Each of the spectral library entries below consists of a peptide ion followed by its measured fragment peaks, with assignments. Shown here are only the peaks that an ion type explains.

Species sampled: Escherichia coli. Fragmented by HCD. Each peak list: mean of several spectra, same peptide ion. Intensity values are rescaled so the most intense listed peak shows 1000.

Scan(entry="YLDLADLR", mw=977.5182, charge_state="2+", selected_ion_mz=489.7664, moz=[136.074,175.117,249.157,271.175,277.152,288.200,392.179,403.227,415.176,474.261,587.345,702.371,815.454], y=[769,104,719,27,118,597,111,54,29,117,277,1000,221], assignment=["imm. Y","y1","a2","y2-NH3","b2","y2","b3","y3","DLAD internal","y4","y5","y6","y7"])
Match confidence: 99%